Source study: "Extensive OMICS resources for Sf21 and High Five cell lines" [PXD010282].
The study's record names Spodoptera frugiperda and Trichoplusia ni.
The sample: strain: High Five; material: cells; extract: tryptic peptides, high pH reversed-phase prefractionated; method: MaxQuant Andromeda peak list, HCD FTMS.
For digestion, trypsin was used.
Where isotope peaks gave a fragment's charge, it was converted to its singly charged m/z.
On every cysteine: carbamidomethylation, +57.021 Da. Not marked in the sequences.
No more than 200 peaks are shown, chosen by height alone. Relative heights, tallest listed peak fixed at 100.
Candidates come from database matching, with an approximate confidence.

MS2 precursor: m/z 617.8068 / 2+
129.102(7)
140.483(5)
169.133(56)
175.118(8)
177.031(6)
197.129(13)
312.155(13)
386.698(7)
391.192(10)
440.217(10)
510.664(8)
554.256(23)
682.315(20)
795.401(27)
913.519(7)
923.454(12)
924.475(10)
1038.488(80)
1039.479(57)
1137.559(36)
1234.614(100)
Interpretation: PVDQIQYSER
Conf.: secure
PTMs: none
Molecular formula: C53H83N15O19
Calculated monoisotopic mass: 1233.5990 Da
Intensity explained: 79%
Backbone bonds with an ion: 8 of 9
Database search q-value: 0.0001
Matched peaks: 169.13 [a2+], 175.12 [y1+], 197.13 [b2+], 312.16 [b3+], 391.19 [y3+], 440.22 [b4+], 554.26 [y4+], 682.32 [y5+], 795.40 [y6+], 923.45 [y7+], 1038.49 [y8+], 1137.56 [y9+], 1234.61 [p+]